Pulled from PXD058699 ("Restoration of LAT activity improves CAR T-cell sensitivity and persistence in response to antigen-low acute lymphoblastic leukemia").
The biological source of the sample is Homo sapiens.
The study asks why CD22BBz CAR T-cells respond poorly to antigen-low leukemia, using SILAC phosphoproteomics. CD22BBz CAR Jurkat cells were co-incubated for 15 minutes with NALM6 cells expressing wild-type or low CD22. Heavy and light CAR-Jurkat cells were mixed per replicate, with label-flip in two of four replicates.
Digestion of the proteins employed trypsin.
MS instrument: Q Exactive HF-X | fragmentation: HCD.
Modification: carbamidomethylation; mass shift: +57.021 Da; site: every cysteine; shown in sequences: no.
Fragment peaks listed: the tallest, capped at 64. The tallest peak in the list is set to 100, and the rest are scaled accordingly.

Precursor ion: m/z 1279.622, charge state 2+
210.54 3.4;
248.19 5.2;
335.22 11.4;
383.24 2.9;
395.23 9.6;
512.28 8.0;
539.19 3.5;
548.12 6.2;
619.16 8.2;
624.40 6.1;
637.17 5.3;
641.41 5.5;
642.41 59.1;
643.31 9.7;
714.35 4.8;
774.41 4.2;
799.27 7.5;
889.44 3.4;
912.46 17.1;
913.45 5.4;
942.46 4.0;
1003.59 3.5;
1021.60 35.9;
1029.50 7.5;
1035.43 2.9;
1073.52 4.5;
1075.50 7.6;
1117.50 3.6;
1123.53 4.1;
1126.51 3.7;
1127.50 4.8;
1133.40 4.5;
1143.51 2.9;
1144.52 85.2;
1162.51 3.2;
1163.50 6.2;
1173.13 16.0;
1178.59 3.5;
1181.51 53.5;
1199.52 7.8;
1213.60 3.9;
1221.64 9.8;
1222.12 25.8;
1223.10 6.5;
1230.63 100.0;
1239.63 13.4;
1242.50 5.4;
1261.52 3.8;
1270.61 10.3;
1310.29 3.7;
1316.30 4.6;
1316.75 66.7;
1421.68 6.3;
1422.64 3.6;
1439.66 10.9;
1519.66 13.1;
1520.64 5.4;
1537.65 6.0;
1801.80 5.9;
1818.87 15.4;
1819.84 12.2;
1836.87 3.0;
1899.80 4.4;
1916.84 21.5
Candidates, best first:
- DSPLGPCR(+6.02)GES(+79.97)PPTPPGQPPISPK(+4.03) 90%
Chemical formula: C101[13C]6H167[2H]4N30O38PS
Intensity explained: 66%
Backbone bonds with an ion: 10 of 23
Taxon: Homo sapiens
Observed mass: 2557.229 Da
Order not fixed by the main ion series: P3-L4, G5-R8, G9-E10, P12-T14, P15-Q18, P19-I21, P23-K24
Ions assigned: 248.19 (y2) | 335.22 (y3) | 395.23 (internal PPIS) | 624.40 (y6-H2O) | 642.41 (y6) | 889.44 (b8) | 1003.59 (y10-H2O) | 1021.60 (y10) | 1073.52 (y20++) | 1075.50 (b10) | 1144.52 (b11-H3PO4) | 1173.13 (y23-H3PO4++) | 1178.59 (y22++) | 1213.60 (y23-NH3++) | 1222.12 (y23++) | 1230.63 (p-H3PO4++) | 1242.50 (b11) | 1270.61 (p-H2O++) | 1316.75 (y13) | 1439.66 (b14-H3PO4) | 1519.66 (b14-H2O) | 1520.64 (b14-NH3) | 1537.65 (b14) | 1818.87 (b18-H3PO4) | 1899.80 (b18-NH3) | 1916.84 (b18)